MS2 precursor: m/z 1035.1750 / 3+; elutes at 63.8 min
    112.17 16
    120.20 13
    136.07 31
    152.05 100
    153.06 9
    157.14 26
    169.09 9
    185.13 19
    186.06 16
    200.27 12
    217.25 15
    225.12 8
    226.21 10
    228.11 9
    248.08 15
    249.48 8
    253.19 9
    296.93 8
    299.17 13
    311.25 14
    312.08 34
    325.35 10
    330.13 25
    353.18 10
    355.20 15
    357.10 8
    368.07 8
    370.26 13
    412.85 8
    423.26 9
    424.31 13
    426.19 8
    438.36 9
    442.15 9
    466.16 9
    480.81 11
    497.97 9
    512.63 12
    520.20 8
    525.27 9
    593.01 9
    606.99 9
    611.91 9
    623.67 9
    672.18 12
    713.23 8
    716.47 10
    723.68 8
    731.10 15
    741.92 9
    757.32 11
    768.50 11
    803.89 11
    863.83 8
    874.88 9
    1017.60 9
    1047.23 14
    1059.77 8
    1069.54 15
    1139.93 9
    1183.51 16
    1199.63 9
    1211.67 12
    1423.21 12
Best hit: AIANIAQGLESC(cam)LYLGNMDSLRDWGHAK
Estimated probability: 0.90
Alternative assignments: none close
PTMs: carbamidomethylation on C12 | Calculated monoisotopic mass: 3102.5015 Da | Precursor error: +0.5 ppm | Share of listed intensity explained: 24% | Organism: Escherichia coli | Order not fixed by the main ion series: A1-I2, A3-N4, I5-Q7, L9-M18, S20-R22, D23-G25, H26-K28
Fragment assignments: 136.07 [imm(Y)], 157.14 [a2], 185.13 [b2], 1183.51 [y20²⁺], 1069.54 [y9], 355.20 [y3], 370.26 [b4], 1211.67 [y21²⁺], 353.18 [b4-NH3], 593.01 [y10²⁺], 228.11 [a3], 713.23 [y6], 426.19 [y7-H2O²⁺], 357.10 [y6²⁺]

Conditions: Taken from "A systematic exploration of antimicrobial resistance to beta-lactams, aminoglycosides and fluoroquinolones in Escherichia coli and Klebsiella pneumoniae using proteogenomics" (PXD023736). Species: Escherichia coli. Sample conditions: material: cell pellet; medium: Mueller-Hinton II broth; time: overnight culture. Protein cleavage by trypsin. MS instrument: Orbitrap Fusion Lumos | fragmentation: HCD. The fragment scans are low resolution (about ±0.5 m/z).